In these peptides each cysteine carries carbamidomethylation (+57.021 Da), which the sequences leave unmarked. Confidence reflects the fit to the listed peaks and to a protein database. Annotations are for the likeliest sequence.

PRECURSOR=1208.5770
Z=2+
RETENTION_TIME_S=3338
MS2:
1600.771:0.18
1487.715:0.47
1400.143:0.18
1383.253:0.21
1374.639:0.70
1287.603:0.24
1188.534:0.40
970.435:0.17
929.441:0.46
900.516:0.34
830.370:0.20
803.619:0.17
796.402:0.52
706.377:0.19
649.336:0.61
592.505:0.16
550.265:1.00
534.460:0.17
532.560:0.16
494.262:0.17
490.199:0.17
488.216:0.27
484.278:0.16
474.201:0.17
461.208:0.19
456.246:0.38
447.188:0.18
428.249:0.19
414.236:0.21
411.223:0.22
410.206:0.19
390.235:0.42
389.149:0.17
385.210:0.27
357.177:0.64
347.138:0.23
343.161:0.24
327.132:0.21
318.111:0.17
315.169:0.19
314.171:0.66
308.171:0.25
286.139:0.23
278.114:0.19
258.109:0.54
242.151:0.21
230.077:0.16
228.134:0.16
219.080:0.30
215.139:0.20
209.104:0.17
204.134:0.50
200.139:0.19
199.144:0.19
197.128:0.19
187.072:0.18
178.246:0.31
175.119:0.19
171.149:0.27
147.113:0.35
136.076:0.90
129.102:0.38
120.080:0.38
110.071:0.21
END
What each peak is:
mz,ion
147.113,y1
204.134,y2
390.235,y4
550.265,y5
649.336,y6
796.402,y7
1188.534,y10
1287.603,y11
1374.639,y12
1487.715,y13
199.144,b2
314.171,b3
385.210,b4
456.246,b5
929.441,b9
129.102,y1-H2O
171.149,a2
428.249,a5
187.072,internal DA
200.139,internal NL-CO
228.134,internal NL
230.077,internal DN
258.109,internal DAA
278.114,internal NY
286.139,internal VDA
318.111,internal AMD
343.161,internal DNL
347.138,internal VCS
357.177,internal VDAA
389.149,internal DAAM
410.206,internal YFV
474.201,internal MDNL
120.080,imm. F
136.076,imm. Y
Best match: VVDAAMDNLISVDNYFVCSVGK, probability 99%
PTMs: only the fixed ones
Theoretical neutral mass: 2415.1450 Da
Observed mass: 2415.139 Da
Order not shown by the fragments: M6-L9, D13-Y15, S19-V20

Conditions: The sample was sourced from Prevotella intermedia ATCC 25611 = DSM 20706. Recorded for this sample: strain: ATCC 25611; medium: brain-heart infusion and tryptic soy broth with hemin, vitamin K and cysteine; time: 24 h growth. Digestion of the proteins employed trypsin. The experiment used Orbitrap Fusion Lumos as its mass spectrometer.